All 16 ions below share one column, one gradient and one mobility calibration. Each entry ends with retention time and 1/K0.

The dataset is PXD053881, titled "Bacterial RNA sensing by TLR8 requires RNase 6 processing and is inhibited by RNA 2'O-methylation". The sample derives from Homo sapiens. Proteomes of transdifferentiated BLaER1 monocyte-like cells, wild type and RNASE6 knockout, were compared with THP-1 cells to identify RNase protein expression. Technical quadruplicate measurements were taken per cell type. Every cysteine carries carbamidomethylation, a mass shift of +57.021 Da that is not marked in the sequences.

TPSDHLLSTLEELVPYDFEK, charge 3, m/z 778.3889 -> 1/K0 0.922, RT 90.5 min
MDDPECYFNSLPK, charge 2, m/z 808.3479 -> 1/K0 1.033, RT 71.7 min
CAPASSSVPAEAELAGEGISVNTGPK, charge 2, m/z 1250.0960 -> 1/K0 1.302, RT 65.2 min
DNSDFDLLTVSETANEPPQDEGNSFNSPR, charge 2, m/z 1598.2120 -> 1/K0 1.443, RT 79.4 min
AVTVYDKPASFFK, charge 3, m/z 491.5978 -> 1/K0 0.807, RT 52.0 min
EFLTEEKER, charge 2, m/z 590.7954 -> 1/K0 0.916, RT 14.5 min
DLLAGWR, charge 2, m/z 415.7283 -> 1/K0 0.740, RT 62.5 min
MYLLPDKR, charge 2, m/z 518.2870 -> 1/K0 0.882, RT 31.1 min
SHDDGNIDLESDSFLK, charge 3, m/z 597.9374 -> 1/K0 0.796, RT 57.3 min
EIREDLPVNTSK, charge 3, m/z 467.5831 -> 1/K0 0.741, RT 25.7 min
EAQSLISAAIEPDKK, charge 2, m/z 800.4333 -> 1/K0 1.099, RT 45.6 min
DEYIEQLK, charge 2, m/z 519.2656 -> 1/K0 0.855, RT 36.3 min
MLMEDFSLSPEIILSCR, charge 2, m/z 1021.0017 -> 1/K0 1.182, RT 89.8 min
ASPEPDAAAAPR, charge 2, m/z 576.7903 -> 1/K0 0.882, RT 12.2 min
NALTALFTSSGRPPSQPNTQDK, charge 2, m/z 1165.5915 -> 1/K0 1.325, RT 64.0 min
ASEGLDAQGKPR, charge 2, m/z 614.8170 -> 1/K0 0.968, RT 7.0 min